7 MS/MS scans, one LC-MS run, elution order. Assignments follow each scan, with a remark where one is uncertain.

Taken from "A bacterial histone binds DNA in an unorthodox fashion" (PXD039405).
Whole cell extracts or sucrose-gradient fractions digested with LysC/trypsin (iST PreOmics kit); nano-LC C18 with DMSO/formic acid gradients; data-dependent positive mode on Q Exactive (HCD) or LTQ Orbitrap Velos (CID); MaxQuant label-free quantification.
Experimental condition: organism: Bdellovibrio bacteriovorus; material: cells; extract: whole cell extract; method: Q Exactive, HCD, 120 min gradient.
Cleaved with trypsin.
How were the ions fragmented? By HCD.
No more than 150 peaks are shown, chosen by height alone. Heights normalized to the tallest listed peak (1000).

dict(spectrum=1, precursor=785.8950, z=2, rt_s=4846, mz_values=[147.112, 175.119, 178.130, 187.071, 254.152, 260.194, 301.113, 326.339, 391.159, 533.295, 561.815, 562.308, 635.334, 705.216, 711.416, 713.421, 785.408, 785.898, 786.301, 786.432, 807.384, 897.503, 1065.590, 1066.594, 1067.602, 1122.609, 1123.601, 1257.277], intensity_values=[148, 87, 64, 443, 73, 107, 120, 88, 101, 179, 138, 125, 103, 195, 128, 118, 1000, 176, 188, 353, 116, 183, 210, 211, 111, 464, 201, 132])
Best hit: GGGEFGPAWHQSVLK picked at isotope +1
Confidence in the match: 99%
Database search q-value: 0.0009; From protein: Prolyl oligopeptidase (B9G79_02160, A0A1Z3N4W7)
Ion assignments:
147.112,y_1
260.194,y_2
711.416,y_6
897.503,y_7
1065.590,y_9
533.295,y_9++
1122.609,y_10
561.815,y_10++
635.334,y_11++
301.113,b_4
187.071,GE internal
391.159,GGEF internal
1066.594,y_9 isotope
1067.602,y_9 2nd isotope

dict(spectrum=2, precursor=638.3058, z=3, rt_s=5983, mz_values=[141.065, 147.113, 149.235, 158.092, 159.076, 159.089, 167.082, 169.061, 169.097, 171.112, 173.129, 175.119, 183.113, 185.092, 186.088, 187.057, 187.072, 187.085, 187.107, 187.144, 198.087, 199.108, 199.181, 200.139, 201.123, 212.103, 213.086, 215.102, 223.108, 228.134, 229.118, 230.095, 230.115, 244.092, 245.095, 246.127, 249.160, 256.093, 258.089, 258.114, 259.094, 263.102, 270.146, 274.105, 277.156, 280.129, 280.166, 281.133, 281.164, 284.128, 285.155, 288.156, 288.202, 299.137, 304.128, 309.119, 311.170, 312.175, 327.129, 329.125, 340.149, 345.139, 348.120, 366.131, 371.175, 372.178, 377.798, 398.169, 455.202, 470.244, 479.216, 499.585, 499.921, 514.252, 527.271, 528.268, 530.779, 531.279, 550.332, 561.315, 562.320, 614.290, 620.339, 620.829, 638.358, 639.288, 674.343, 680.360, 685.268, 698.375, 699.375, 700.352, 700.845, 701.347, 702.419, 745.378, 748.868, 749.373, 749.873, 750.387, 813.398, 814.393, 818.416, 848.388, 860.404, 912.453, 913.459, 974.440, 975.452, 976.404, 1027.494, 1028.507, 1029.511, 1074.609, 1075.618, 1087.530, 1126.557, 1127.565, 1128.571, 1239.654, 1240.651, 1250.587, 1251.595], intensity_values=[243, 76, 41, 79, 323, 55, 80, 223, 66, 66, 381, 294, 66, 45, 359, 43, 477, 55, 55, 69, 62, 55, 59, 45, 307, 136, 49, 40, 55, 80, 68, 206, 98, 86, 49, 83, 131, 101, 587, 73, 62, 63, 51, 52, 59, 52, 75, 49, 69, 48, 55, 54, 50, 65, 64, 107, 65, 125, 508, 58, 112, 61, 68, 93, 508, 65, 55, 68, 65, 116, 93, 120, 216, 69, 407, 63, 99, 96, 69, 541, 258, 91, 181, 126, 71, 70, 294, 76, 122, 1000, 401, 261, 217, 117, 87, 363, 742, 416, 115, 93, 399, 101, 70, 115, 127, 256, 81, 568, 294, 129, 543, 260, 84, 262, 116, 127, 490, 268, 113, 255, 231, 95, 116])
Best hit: ADASAPC(+57.02)LVDVDHPFAAR picked at isotope +1
Confidence in the match: 99%
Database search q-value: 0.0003; From protein: Tetraacyldisaccharide 4'-kinase (lpxK, Q6MMX4)
Ion assignments:
175.119,y_1
561.315,y_5
281.164,y_5++
698.375,y_6
813.398,y_7
912.453,y_8
1027.494,y_9
514.252,y_9++
1126.557,y_10
1239.654,y_11
620.339,y_11++
700.352,y_12++
748.868,y_13++
614.290,y_17+++
187.072,b_2
345.139,b_4
158.092,y_1-NH3
169.061,b_2-H2O
327.129,b_4-H2O
398.169,b_5-H2O
860.404,b_17-H2O++
159.076,a_2
230.115,a_3
169.097,AP internal
187.107,VD-CO internal
215.102,VD internal
230.095,PC(+57.02)-CO internal
256.093,DAS-H2O internal
258.089,PC(+57.02) internal
274.105,DAS internal
329.125,APC(+57.02) internal
371.175,PC(+57.02)L internal
470.244,PC(+57.02)LV internal
259.094,PC(+57.02) internal isotope
372.178,PC(+57.02)L internal isotope
562.320,y_5 isotope
699.375,y_6 isotope
749.373,y_13++ isotope
749.873,y_13++ 2nd isotope
913.459,y_8 isotope
1127.565,y_10 isotope
1128.571,y_10 2nd isotope
1240.651,y_11 isotope

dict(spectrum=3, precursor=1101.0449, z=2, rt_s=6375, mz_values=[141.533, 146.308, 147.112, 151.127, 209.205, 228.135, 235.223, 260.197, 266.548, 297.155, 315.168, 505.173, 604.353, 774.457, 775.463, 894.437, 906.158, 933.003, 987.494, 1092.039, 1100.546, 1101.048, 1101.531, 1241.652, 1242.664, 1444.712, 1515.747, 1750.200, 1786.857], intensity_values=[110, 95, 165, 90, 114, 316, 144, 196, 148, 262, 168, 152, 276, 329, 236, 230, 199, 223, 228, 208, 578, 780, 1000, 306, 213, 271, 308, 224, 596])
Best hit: INSVGSQASDGWSHGIAAAMLK picked at isotope +1
Confidence in the match: 90%
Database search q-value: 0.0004; From protein: Acyl-coenzyme A dehydrogenase (Bd2174, Q6ML47)
Ion assignments:
147.112,y_1
260.197,y_2
604.353,y_6
774.457,y_8
1241.652,y_12
1786.857,y_18
228.135,b_2
315.168,b_3
297.155,b_3-H2O
1092.039,precursor-NH3++
1100.546,precursor++
775.463,y_8 isotope
1101.048,precursor++ isotope
1242.664,y_12 isotope

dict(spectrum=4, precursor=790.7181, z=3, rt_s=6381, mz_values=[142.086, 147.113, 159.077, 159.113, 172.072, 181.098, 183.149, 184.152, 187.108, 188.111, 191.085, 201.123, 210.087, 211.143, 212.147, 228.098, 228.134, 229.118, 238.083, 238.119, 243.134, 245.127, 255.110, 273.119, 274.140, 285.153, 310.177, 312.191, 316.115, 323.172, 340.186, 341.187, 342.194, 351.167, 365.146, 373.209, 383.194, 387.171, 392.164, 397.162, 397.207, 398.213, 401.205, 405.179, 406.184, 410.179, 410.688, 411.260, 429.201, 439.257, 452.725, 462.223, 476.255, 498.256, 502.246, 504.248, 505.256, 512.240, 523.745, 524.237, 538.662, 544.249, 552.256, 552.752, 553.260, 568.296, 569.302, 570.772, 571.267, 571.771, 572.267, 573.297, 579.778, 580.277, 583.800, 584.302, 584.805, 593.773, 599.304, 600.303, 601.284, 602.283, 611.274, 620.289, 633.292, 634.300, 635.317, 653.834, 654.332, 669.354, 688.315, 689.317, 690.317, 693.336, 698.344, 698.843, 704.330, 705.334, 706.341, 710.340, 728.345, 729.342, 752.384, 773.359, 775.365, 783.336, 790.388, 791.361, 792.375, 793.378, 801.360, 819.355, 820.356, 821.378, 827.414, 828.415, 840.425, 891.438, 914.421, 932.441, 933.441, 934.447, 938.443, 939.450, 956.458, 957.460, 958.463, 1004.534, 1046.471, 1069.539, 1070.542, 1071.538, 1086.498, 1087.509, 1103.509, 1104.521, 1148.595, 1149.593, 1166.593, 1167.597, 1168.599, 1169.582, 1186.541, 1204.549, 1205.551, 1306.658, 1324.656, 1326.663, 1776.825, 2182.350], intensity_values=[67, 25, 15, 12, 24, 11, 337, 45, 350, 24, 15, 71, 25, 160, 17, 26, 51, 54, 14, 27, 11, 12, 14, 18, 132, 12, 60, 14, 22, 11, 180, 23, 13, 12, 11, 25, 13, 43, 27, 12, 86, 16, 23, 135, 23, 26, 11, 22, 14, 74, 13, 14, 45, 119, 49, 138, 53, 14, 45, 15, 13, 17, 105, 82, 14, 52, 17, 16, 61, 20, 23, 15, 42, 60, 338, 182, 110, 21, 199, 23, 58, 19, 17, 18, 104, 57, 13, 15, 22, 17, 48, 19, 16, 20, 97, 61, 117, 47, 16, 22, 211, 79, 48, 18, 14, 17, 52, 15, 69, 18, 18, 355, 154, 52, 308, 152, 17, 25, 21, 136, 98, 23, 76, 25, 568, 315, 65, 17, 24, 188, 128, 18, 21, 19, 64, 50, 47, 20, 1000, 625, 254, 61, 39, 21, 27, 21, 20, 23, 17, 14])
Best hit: MSK(+58.01)VEADLNGTPIEVETTSYK
Confidence in the match: 70%
Also possible: something else 30%
Ion assignments:
147.113,y_1
310.177,y_2
397.207,y_3
498.256,y_4
599.304,y_5
728.345,y_6
827.414,y_7
956.458,y_8
1069.539,y_9
1166.593,y_10
583.800,y_10++
1324.656,y_12
405.179,b_3
504.248,b_4
633.292,b_5
704.330,b_6
819.355,b_7
410.179,b_7++
932.441,b_8
1046.471,b_9
523.745,b_9++
1103.509,b_10
552.256,b_10++
1204.549,b_11
710.340,y_6-H2O
938.443,y_8-H2O
1148.595,y_10-H2O
1306.658,y_12-H2O
653.834,y_12-H2O++
387.171,b_3-H2O
914.421,b_8-H2O
1186.541,b_11-H2O
593.773,b_11-H2O++
191.085,a_2
476.255,a_4
791.361,a_7
159.077,GT internal
172.072,NG internal
183.149,PI-CO internal
201.123,VE-CO internal
211.143,PI internal
228.134,LN internal
229.118,VE internal
243.134,IE internal
255.110,NGT-H2O internal
273.119,NGT internal
274.140,SK(+58.01) internal
285.153,LNG internal
312.191,TPI internal
316.115,EAD internal
340.186,PIE internal
373.209,SK(+58.01)V internal
429.201,EADL internal
439.257,PIEV internal
568.296,PIEVE internal
184.152,PI-CO internal isotope
212.147,PI internal isotope
341.187,PIE internal isotope
398.213,y_3 isotope
406.184,b_3 isotope
505.256,b_4 isotope
569.302,PIEVE internal isotope
584.302,y_10++ isotope
584.805,y_10++ 2nd isotope
600.303,y_5 isotope
634.300,b_5 isotope
654.332,y_12-H2O++ isotope
705.334,b_6 isotope
706.341,b_6 2nd isotope
729.342,y_6 isotope
820.356,b_7 isotope
828.415,y_7 isotope
933.441,b_8 isotope
934.447,b_8 2nd isotope
939.450,y_8-H2O isotope
957.460,y_8 isotope
958.463,y_8 2nd isotope
1070.542,y_9 isotope
1071.538,y_9 2nd isotope
1104.521,b_10 isotope
1149.593,y_10-H2O isotope
1167.597,y_10 isotope
1168.599,y_10 2nd isotope
1205.551,b_11 isotope

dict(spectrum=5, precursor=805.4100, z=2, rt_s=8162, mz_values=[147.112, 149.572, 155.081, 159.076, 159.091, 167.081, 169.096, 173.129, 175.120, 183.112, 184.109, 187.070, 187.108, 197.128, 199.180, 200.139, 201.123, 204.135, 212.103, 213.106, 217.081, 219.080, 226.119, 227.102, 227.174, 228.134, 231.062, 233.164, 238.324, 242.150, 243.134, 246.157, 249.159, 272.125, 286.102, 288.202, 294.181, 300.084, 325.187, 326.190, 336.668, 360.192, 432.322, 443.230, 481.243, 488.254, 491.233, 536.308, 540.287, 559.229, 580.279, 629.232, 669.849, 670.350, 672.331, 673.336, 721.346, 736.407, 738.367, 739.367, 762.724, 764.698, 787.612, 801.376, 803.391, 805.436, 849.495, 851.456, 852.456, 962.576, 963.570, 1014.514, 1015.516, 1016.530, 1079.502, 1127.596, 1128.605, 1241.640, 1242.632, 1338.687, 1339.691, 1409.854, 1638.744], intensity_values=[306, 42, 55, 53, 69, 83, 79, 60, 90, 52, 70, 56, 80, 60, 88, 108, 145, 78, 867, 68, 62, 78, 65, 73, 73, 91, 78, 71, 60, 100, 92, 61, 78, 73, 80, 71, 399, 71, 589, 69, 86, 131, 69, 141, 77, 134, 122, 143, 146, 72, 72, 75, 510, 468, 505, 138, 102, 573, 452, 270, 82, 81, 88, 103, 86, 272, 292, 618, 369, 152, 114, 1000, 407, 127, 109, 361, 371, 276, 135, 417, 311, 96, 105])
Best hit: N(+0.98)GVPNLYLSDLEFK
Confidence in the match: 90%
From protein: TolB protein (Bd0632, Q6MQ52)
Ion assignments:
147.112,y_1
294.181,y_2
536.308,y_4
738.367,y_6
851.456,y_7
1014.514,y_8
1127.596,y_9
1241.640,y_10
1338.687,y_11
669.849,y_11++
272.125,b_3
721.346,y_6-NH3
325.187,PNL internal
326.190,PNL internal isotope
670.350,y_11++ isotope
739.367,y_6 isotope
852.456,y_7 isotope
1015.516,y_8 isotope
1128.605,y_9 isotope
1339.691,y_11 isotope

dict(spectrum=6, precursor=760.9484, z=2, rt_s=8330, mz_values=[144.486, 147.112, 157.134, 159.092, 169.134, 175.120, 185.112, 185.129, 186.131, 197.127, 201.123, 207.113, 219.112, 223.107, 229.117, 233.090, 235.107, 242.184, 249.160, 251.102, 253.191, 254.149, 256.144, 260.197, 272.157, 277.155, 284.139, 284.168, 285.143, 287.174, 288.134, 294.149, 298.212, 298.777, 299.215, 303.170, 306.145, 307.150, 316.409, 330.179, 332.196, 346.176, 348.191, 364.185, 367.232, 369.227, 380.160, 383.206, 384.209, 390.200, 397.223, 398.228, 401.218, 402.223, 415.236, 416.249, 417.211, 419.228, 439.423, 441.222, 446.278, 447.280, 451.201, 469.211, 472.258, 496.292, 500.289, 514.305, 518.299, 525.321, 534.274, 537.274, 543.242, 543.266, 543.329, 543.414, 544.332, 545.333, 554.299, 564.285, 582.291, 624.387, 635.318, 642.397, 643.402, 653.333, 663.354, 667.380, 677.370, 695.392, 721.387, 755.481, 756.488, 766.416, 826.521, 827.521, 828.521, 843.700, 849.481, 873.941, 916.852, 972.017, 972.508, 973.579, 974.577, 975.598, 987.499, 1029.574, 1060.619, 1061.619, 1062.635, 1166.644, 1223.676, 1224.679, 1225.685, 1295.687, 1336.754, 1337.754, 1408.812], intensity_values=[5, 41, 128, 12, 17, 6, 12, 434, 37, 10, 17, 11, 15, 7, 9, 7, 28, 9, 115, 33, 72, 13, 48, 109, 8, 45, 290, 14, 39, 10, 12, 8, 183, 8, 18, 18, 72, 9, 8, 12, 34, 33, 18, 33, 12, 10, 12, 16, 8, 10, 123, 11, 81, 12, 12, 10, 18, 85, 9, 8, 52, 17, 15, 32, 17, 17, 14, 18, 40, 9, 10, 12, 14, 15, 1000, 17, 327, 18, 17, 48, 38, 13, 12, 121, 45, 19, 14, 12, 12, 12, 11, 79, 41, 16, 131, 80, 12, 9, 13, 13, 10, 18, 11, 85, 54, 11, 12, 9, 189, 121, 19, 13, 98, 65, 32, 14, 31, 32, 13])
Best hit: IALYSFALVPWIK
Confidence in the match: 99%
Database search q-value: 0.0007
Ion assignments:
147.112,y_1
260.197,y_2
446.278,y_3
543.329,y_4
642.397,y_5
755.481,y_6
826.521,y_7
973.579,y_8
1060.619,y_9
1223.676,y_10
1336.754,y_11
185.129,b_2
298.212,b_3
766.416,b_7
242.184,y_2-H2O
525.321,y_4-H2O
695.392,y_12-H2O++
677.370,b_6-H2O
157.134,a_2
169.134,VP-CO internal
197.127,VP internal
207.113,SF-CO internal
219.112,FA internal
223.107,YS-CO internal
233.090,YS-H2O internal
235.107,SF internal
249.160,LY-CO internal
251.102,YS internal
256.144,PW-CO internal
277.155,LY internal
284.139,PW internal
288.134,SFA-H2O internal
306.145,SFA internal
332.196,FAL internal
346.176,LYS-H2O internal
348.191,ALY internal
364.185,LYS internal
383.206,VPW internal
397.223,PWI internal
419.228,SFAL internal
469.211,YSFA internal
496.292,LVPW internal
159.092,imm. W
186.131,b_2 isotope
285.143,PW internal isotope
299.215,b_3 isotope
307.150,SFA internal isotope
384.209,VPW internal isotope
398.228,PWI internal isotope
447.280,y_3 isotope
544.332,y_4 isotope
545.333,y_4 2nd isotope
643.402,y_5 isotope
756.488,y_6 isotope
827.521,y_7 isotope
828.521,y_7 2nd isotope
974.577,y_8 isotope
1061.619,y_9 isotope
1224.679,y_10 isotope
1225.685,y_10 2nd isotope
1337.754,y_11 isotope

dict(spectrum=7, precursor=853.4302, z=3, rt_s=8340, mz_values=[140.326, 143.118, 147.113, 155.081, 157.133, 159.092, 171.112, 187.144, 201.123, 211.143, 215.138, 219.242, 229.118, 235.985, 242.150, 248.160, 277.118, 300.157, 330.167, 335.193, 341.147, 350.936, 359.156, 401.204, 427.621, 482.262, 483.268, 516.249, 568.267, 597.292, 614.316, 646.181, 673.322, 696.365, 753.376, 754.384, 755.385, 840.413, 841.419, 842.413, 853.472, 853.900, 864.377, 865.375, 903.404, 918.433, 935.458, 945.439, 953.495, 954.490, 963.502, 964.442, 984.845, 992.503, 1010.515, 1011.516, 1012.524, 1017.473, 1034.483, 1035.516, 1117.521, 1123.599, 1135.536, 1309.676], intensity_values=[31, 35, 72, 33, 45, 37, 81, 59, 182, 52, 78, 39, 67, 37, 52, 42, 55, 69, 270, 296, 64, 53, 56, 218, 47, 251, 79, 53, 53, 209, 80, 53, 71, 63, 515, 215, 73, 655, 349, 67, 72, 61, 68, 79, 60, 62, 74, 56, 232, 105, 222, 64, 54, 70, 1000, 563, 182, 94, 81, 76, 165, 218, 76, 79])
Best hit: ISFNASEN(+0.98)VATLDALGLSGVDFSTK picked at isotope +1
Confidence in the match: 60%
Also possible: ISFN(+0.98)ASENVATLDALGLSGVDFSTK picked at isotope +1 30%
From protein: Flagellin (fliC5, Q6H8R3)
Ion assignments (top candidate):
147.113,y_1
248.160,y_2
335.193,y_3
482.262,y_4
597.292,y_5
696.365,y_6
753.376,y_7
840.413,y_8
953.495,y_9
1010.515,y_10
1123.599,y_11
1309.676,y_13
201.123,b_2
864.377,b_8
1034.483,b_10
1135.536,b_11
159.092,y_3-H2O++
992.503,y_10-H2O
516.249,b_5-NH3
945.439,b_9-H2O
1017.473,b_10-NH3
1117.521,b_11-H2O
143.118,VA-CO internal
171.112,VA internal
187.144,TL-CO internal
215.138,TL internal
229.118,LD internal
242.150,ALG internal
300.157,LDA internal
330.167,TLD internal
359.156,SGVD internal
401.204,ATLD internal
483.268,y_4 isotope
754.384,y_7 isotope
755.385,y_7 2nd isotope
841.419,y_8 isotope
865.375,b_8 isotope
1011.516,y_10 isotope
1012.524,y_10 2nd isotope